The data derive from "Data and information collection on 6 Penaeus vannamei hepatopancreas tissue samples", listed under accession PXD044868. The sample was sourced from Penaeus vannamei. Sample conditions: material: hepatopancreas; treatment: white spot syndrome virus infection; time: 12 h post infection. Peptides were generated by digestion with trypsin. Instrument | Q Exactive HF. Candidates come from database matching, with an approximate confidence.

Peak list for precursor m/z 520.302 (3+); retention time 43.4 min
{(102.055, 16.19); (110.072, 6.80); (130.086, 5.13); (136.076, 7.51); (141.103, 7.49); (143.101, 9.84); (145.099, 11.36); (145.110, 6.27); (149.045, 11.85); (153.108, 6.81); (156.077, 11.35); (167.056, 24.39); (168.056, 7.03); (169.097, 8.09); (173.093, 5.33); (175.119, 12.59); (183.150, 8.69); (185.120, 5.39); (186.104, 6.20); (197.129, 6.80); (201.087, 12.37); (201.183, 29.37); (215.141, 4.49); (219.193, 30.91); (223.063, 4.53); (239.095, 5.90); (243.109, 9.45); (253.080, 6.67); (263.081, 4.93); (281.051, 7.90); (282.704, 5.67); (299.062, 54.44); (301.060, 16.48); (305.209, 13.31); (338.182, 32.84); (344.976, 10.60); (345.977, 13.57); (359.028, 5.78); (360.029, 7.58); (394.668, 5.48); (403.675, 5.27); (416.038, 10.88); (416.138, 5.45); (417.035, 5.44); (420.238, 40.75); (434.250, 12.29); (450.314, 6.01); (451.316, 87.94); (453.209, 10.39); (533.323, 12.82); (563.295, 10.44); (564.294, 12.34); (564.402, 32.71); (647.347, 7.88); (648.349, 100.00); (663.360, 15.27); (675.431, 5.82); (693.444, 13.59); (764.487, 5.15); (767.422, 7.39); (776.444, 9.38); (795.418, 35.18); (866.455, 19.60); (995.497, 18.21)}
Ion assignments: 451.32 y1; 564.40 y2; 282.70 y2^2; 693.44 y3; 764.49 y4; 420.24 b1; 533.32 b2; 648.35 b3; 795.42 b4; 866.46 b5; 995.50 b6; 675.43 y3-H2O; 767.42 a4; 102.06 imm(E); 305.21 tag ion
Peptide call: (itraq8)-DIDFAELK(itraq8) - 99%
Mods: an iTRAQ 8-plex tag on the N-terminus and an iTRAQ 8-plex tag on K8
Elemental formula: C57[13C]14H115N15[15N]2O21
Calculated monoisotopic mass: 1557.8864 Da
Matched intensity: 43%
Protein: Rhodanese-like domain-containing protein (C7M84_005256, A0A423TIB2)
Position in protein: 38-45
Residues the ladder does not order: none